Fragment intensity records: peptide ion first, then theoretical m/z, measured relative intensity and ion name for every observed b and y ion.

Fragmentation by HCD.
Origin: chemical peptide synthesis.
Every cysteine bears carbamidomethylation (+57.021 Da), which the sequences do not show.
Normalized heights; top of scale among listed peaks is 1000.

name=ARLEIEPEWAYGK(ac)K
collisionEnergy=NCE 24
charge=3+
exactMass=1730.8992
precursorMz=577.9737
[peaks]
147.113   40 "y1"
269.155   20 "y4(2+)"
304.674   30 "y5(2+)"
317.218   40 "y2"
356.703   60 "b6(2+)"
374.240   190 "y3"
397.713   210 "y6(2+)"
405.229   90 "b7(2+)"
469.751   40 "b8(2+)"
470.272   140 "b4"
510.761   880 "y8(2+)"
537.303   510 "y4"
562.790   140 "b9(2+)"
583.356   270 "b5"
598.309   100 "b10(2+)"
608.340   550 "y5"
712.399   1000 "b6"
794.420   460 "y6"
923.462   80 "y7"
938.494   620 "b8"
1020.515   240 "y8"
1124.573   40 "b9"
1195.611   50 "b10"

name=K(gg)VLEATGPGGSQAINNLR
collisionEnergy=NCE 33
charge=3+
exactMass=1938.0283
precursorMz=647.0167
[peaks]
175.119   140 "y1"
288.203   70 "y2"
315.190   10 "y5(2+)"
342.214   130 "b2"
402.246   120 "y3"
407.227   10 "b7(2+)"
414.738   10 "y7(2+)"
455.298   150 "b3"
455.753   20 "b8(2+)"
484.264   30 "b9(2+)"
512.775   40 "b10(2+)"
516.289   670 "y4"
563.802   390 "y11(2+)"
584.340   120 "b4"
592.313   100 "y12(2+)"
620.320   10 "b12(2+)"
629.373   740 "y5"
642.836   20 "y13(2+)"
655.377   120 "b5"
655.839   40 "b13(2+)"
700.410   1000 "y6"
712.381   10 "b14(2+)"
756.425   130 "b6"
769.402   20 "b15(2+)"
813.446   340 "b7"
828.469   420 "y7"
915.501   220 "y8"
967.521   40 "b9"
972.522   200 "y9"
1024.542   40 "b10"
1029.544   300 "y10"
1111.574   40 "b11"
1126.596   90 "y11"
1183.618   40 "y12"
1310.670   20 "b13"

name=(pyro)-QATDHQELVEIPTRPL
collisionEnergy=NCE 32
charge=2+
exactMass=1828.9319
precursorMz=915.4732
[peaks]
229.155   90 "y2"
284.124   10 "b3"
385.256   30 "y3"
486.303   30 "y4"
536.210   390 "b5"
583.356   1000 "y5"
664.269   330 "b6"
696.440   310 "y6"
716.401   90 "y12(2+)"
773.915   10 "y13(2+)"
793.311   330 "b7"
801.400   60 "b14(2+)"
824.439   10 "y14(2+)"
825.483   270 "y7"
906.395   210 "b8"
924.551   220 "y8"
1005.464   110 "b9"
1037.635   160 "y9"
1134.506   160 "b10"
1166.678   190 "y10"
1247.590   80 "b11"
1294.737   150 "y11"

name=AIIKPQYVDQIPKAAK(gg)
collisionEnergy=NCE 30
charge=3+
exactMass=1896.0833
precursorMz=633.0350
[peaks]
185.128   230 "b2"
261.156   120 "y1"
298.213   70 "b3"
314.692   70 "y5(2+)"
332.193   90 "y2"
403.230   110 "y3"
407.745   70 "b7(2+)"
435.264   10 "y7(2+)"
457.279   50 "b8(2+)"
514.792   60 "b9(2+)"
531.325   30 "y4"
578.822   30 "b10(2+)"
628.378   1000 "y5"
635.364   20 "b11(2+)"
651.419   160 "b6"
736.399   90 "y12(2+)"
741.462   100 "y6"
783.456   20 "b14(2+)"
800.446   60 "y13(2+)"
814.482   290 "b7"
818.975   20 "b15(2+)"
856.988   70 "y14(2+)"
869.520   30 "y7"
913.551   80 "b8"
984.547   120 "y8"
1028.578   120 "b9"
1156.636   190 "b10"
1269.720   30 "b11"

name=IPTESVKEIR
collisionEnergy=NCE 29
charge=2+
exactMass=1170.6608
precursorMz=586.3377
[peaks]
175.119   20 "y1"
211.144   40 "b2"
288.203   120 "y2"
417.246   20 "y3"
430.745   20 "y7(2+)"
441.234   20 "b4"
481.269   90 "y8(2+)"
529.796   1000 "y9(2+)"
545.341   40 "y4"
644.409   30 "y5"
731.441   60 "y6"
860.484   50 "y7"
884.472   30 "b8"
961.531   170 "y8"
1058.584   60 "y9"

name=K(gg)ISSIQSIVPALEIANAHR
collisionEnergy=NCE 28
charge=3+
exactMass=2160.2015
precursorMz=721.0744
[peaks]
175.119   40 "y1"
312.178   20 "y2"
356.229   90 "b2"
383.215   30 "y3"
386.222   50 "b6(2+)"
405.714   10 "y7(2+)"
429.738   110 "b7(2+)"
443.261   30 "b3"
462.257   50 "y8(2+)"
486.280   40 "b8(2+)"
497.258   70 "y4"
530.293   20 "b4"
535.814   40 "b9(2+)"
546.301   650 "y10(2+)"
568.295   120 "y5"
584.340   10 "b10(2+)"
595.836   100 "y11(2+)"
619.859   20 "b11(2+)"
643.377   60 "b5"
676.401   20 "b12(2+)"
681.379   110 "y6"
695.894   10 "y13(2+)"
740.922   20 "b13(2+)"
759.923   30 "y14(2+)"
771.436   70 "b6"
810.422   170 "y7"
858.468   200 "b7"
903.497   140 "y17(2+)"
923.506   120 "y8"
925.523   20 "b17(2+)"
960.039   20 "y18(2+)"
971.552   250 "b8"
994.543   90 "y9"
1070.620   270 "b9"
1091.596   1000 "y10"
1190.664   100 "y11"
1238.710   20 "b11"
1351.794   20 "b12"
1390.780   10 "y13"

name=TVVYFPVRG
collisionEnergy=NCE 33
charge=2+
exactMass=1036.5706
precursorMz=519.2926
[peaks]
201.123   620 "b2"
232.140   20 "y2"
288.169   30 "y5(2+)"
300.192   140 "b3"
428.262   350 "y4"
575.330   520 "y5"
738.393   780 "y6"
837.462   1000 "y7"
936.530   10 "y8"